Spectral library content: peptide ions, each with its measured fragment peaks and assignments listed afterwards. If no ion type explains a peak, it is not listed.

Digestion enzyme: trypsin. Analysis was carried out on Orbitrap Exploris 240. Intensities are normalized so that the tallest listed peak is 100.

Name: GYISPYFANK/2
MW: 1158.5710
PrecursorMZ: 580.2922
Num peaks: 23
157.097 6 int SP-CO
173.129 10 int IS-CO
185.092 5 int SP
193.097 100 a(2)
201.123 13 int IS
203.085 39 b(2)-H2O
221.092 48 b(2)
233.128 11 int PY-CO
261.124 16 int PY
261.156 18 y(2)
332.192 21 y(3)
334.177 13 b(3)
348.155 9 int SPY
370.192 26 y(6)++
408.192 16 int PYF
479.264 25 y(4)
495.221 7 int SPYF
642.324 15 y(5)
722.355 8 y(6)-NH3
739.377 61 y(6)
808.395 7 y(7)-H2O
826.409 66 y(7)
939.495 16 y(8)
Assignment confidence: firm, 99%

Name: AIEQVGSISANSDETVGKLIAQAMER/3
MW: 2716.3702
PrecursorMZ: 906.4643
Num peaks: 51
157.134 46 a(2)
175.119 7 y(1)
185.128 30 b(2)
200.139 8 int QV-CO
203.085 11 int AM
228.134 7 int QV
240.098 27 int EQ-H2O
243.134 4 int IE
258.108 34 int EQ
304.162 4 y(2)
314.171 15 b(3)
339.166 9 int EQV-H2O
345.177 4 int GSIS
357.177 6 int EQV
371.192 4 int IEQ
435.202 5 y(3)
442.230 26 b(4)
506.239 11 y(4)
513.305 7 a(5)
541.298 15 b(5)
634.298 12 y(5)
705.334 34 y(6)
723.395 4 y(13)++
780.906 5 y(14)++
818.418 25 y(7)
824.417 8 y(15)++
881.443 15 y(16)++
916.961 23 y(17)++
931.504 30 y(8)
951.476 4 y(18)-H2O++
951.968 13 y(18)-NH3++
960.478 63 y(18)++
1017.021 22 y(19)++
1059.599 8 y(9)
1060.532 18 y(20)++
1080.041 10 y(21)-H2O++
1080.539 17 y(21)-NH3++
1089.047 100 y(21)++
1116.619 46 y(10)
1130.073 5 y(22)-NH3++
1138.582 29 y(22)++
1194.101 7 y(23)-NH3++
1202.615 6 y(23)++
1215.688 15 y(11)
1267.137 5 y(24)++
1316.740 14 y(12)
1445.785 10 y(13)
1560.811 9 y(14)
1647.842 10 y(15)
1761.871 10 y(16)
1919.964 6 y(18)
Assignment confidence: firm, 99%

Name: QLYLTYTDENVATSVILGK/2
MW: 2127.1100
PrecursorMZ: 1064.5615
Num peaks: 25
187.145 19 int LT-CO
197.128 22 int LT-H2O
204.135 83 y(2)
214.155 25 a(2)
215.138 23 int LT
227.176 16 int IL
242.151 37 b(2)
317.219 68 y(3)
360.192 48 int YLT-H2O
378.202 19 int YLT
387.203 25 b(3)-H2O
388.187 41 b(3)-NH3
405.213 32 b(3)
430.302 54 y(4)
602.317 57 b(5)-NH3
616.397 27 y(6)
717.451 51 y(7)
788.486 50 y(8)
1001.601 25 y(10)
1130.651 19 y(11)
1245.667 30 y(12)
1323.626 48 b(11)-NH3
1346.713 100 y(13)
1509.791 55 y(14)
1610.838 53 y(15)
Assignment confidence: firm, 99%

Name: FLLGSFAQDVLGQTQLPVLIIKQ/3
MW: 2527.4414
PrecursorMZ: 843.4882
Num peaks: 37
169.134 18 int PV-CO
185.164 8 int VL-CO
186.087 10 int GQ
197.129 23 int PV
199.181 5 int LL-CO
212.103 9 int QT-H2O
213.159 11 int VL
227.176 7 int LL
230.113 22 int QT
233.165 44 a(2)
242.186 26 int IK
258.145 12 y(2)-NH3
261.159 53 b(2)
275.172 70 y(2)
310.212 50 int LPV
315.128 7 int AQD
343.162 8 int QDV
374.242 6 b(3)
388.256 39 y(3)
405.776 15 y(7)++
423.297 50 int LPVL
501.339 19 y(4)
518.298 6 b(5)
536.380 27 int PVLII
614.424 22 y(5)
647.359 6 b(6)-H2O
810.545 100 y(7)
864.462 12 b(8)
923.630 16 y(8)
979.491 34 b(9)
1051.690 10 y(9)
1060.538 12 b(10)-H2O
1078.562 28 b(10)
1152.742 11 y(10)
1191.645 6 b(11)
1248.672 7 b(12)
1337.818 21 y(12)
Assignment confidence: firm, 99%